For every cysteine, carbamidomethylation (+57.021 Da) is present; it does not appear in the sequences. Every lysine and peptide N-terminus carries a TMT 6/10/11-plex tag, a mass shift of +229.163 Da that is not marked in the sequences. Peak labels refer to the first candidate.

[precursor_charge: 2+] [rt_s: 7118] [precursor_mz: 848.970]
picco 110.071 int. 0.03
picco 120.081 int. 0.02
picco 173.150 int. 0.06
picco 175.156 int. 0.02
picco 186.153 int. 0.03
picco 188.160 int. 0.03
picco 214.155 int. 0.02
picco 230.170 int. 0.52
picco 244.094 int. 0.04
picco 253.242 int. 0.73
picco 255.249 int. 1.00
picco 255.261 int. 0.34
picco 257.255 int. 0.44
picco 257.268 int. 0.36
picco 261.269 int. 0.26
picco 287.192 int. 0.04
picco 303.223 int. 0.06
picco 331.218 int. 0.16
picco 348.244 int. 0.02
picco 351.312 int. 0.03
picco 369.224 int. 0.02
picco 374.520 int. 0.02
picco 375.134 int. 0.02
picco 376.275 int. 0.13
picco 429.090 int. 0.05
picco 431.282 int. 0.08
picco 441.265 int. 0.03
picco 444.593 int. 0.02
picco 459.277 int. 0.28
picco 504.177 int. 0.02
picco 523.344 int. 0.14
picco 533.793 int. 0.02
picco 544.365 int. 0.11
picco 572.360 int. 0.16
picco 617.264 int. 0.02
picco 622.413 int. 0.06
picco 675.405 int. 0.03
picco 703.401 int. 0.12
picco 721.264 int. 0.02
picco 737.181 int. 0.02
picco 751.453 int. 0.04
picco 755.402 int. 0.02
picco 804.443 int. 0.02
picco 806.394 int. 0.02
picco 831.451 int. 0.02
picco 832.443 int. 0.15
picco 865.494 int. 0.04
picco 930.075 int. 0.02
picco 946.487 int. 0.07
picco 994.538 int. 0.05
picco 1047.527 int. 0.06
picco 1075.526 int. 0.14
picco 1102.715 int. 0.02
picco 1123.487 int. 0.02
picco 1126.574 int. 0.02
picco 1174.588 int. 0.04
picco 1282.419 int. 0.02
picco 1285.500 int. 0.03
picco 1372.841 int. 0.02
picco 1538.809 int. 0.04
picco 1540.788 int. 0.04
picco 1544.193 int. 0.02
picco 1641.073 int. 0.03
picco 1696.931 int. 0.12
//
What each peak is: y1 at 376.275 | y2 at 523.344 | y3 at 622.413 | y4 at 751.453 | y5 at 865.494 | y6 at 994.538 | b1 at 331.218 | b2 at 459.277 | b3 at 572.360 | b4 at 703.401 | b5 at 832.443 | b6 at 946.487 | b7 at 1075.526 | b8 at 1174.588 | b2-H2O at 441.265 | a1 at 303.223 | a2 at 431.282 | a3 at 544.365 | a4 at 675.405 | a5 at 804.443 | a7 at 1047.527 | parent at 1696.931 | internal-MEN at 375.134 | internal-MENE at 504.177 | F immonium at 120.081 | cleaved tag at 230.170
Assignment: TQLMENEVFK
Estimated confidence: 99%
Elemental formula: C70[13C]8H127N15[15N]2O22S | Cleavages seen: 9 of 9 | From protein: Microsomal glutathione S-transferase 1 (A0A3Q2FFE9) | Protein positions: 2-11 | Taxon: Cyprinodon variegatus | Observed mass: 1695.925 Da | Residues whose order the peaks leave open: none

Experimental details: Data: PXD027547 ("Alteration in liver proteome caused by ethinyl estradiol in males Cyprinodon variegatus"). The sample originates from Cyprinodon variegatus. Recorded for this sample: run type: fraction series; material: liver; sex: male; TMT mix: 5 ethinyl estradiol 100 ng/L pools and 5 solvent control (DMSO) pools; time: 7 days exposure. The proteins underwent trypsin digestion. Analysis was carried out on LTQ Orbitrap Elite.